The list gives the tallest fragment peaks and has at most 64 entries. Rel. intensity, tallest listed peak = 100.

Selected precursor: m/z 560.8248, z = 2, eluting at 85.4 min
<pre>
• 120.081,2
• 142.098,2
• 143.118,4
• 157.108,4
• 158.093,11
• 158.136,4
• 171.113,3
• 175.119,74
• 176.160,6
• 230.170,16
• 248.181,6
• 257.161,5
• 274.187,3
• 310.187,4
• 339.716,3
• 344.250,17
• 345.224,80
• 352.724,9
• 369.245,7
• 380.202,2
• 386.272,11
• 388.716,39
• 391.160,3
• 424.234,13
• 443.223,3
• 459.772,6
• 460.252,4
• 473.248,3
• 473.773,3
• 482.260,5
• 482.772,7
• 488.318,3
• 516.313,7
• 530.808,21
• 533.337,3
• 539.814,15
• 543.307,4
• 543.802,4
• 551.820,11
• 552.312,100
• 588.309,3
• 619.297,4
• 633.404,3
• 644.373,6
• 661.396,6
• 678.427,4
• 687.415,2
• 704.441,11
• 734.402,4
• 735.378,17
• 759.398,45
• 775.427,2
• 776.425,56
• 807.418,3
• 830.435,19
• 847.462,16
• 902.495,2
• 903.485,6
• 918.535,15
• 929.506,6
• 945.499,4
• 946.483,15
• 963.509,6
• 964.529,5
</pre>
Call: [TMT6plex]-RFQDAVR [confident]
Calculated monoisotopic mass: 1119.6352 Da
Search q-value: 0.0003
Observed mass: 1119.635 Da
Stretches of unproven order: none
Assigned peaks:
<pre>
• 120.081,2 = Imm-F
• 142.098,2 = n/a
• 143.118,4 = AV-CO internal
• 157.108,4 = y1-H2O
• 158.093,11 = y1-NH3
• 158.136,4 = n/a
• 171.113,3 = AV internal
• 175.119,74 = y1
• 176.160,6 = n/a
• 230.170,16 = tag ion
• 248.181,6 = n/a
• 257.161,5 = y2-NH3
• 274.187,3 = y2
• 310.187,4 = n/a
• 339.716,3 = n/a
• 344.250,17 = n/a
• 345.224,80 = y3
• 352.724,9 = n/a
• 369.245,7 = n/a
• 380.202,2 = b4-NH3(2+)
• 386.272,11 = b1
• 388.716,39 = b4(2+)
• 391.160,3 = FQD internal
• 424.234,13 = b5(2+)
• 443.223,3 = y4-NH3
• 459.772,6 = n/a
• 460.252,4 = y4
• 473.248,3 = n/a
• 473.773,3 = b6(2+)
• 482.260,5 = n/a
• 482.772,7 = n/a
• 488.318,3 = n/a
• 516.313,7 = b2-NH3
• 530.808,21 = n/a
• 533.337,3 = b2
• 539.814,15 = n/a
• 543.307,4 = n/a
• 543.802,4 = n/a
• 551.820,11 = parent-H2O(2+)
• 552.312,100 = parent-NH3(2+)
• 588.309,3 = y5
• 619.297,4 = n/a
• 633.404,3 = a3
• 644.373,6 = b3-NH3
• 661.396,6 = b3
• 678.427,4 = n/a
• 687.415,2 = n/a
• 704.441,11 = n/a
• 734.402,4 = n/a
• 735.378,17 = y6
• 759.398,45 = b4-NH3
• 775.427,2 = n/a
• 776.425,56 = b4
• 807.418,3 = n/a
• 830.435,19 = b5-NH3
• 847.462,16 = b5
• 902.495,2 = n/a
• 903.485,6 = n/a
• 918.535,15 = n/a
• 929.506,6 = b6-NH3
• 945.499,4 = n/a
• 946.483,15 = n/a
• 963.509,6 = n/a
• 964.529,5 = n/a
</pre>

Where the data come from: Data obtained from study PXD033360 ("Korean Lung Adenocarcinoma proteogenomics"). The origin of the sample is Homo sapiens. The peptides come from proteins digested with trypsin. These are HCD spectra acquired on Q Exactive.